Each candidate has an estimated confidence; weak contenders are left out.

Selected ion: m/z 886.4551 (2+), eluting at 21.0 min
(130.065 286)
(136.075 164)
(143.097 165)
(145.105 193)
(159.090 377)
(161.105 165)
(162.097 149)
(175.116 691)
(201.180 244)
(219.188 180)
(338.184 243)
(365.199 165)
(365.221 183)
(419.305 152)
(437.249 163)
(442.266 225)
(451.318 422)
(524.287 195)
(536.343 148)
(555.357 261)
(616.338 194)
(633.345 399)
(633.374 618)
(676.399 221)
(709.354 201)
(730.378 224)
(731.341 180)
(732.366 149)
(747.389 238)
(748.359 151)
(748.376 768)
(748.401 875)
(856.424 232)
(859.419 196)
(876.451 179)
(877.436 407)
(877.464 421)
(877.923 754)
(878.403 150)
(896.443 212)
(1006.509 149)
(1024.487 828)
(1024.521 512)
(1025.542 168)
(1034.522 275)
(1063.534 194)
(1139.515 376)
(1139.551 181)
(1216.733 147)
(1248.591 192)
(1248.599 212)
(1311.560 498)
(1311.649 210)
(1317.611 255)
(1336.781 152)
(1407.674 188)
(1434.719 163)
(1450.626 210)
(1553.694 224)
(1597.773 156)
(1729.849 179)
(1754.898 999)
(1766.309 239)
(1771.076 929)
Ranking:
1) [iTRAQ8plex]-RGDDQWWSVYR - secure
Molecular formula: C73[13C]7H114N23[15N]O22
Calculated mass: 1770.8745 Da
Share of listed intensity explained: 43%
Peak annotations:
  136.08 Y immonium
  159.09 W immonium
  175.12 y1
  338.18 y2
  437.25 y3
  524.29 y4
  616.34 b3-NH3
  633.37 b3
  709.35 b9-NH3 2+
  730.38 b4-H2O
  748.40 b4
  859.42 b5-NH3
  876.45 b5
  877.44 p-H2O 2+
  877.92 p-NH3 2+
  896.44 y6
  1006.51 y7-H2O
  1024.49 y7
  1139.52 y8
  1248.60 b7
  1311.56 y10
  1317.61 b8-H2O
  1434.72 b9
  1597.77 b10

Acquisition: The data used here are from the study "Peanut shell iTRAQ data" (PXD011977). The sample material stems from Arachis hypogaea. Sample details: run type: fraction series; material: shell; extract: high-pH reversed-phase peptide fraction; itraq channels: mixed treatment conditions. Protease used: trypsin. Note that the instrument was TripleTOF 5600.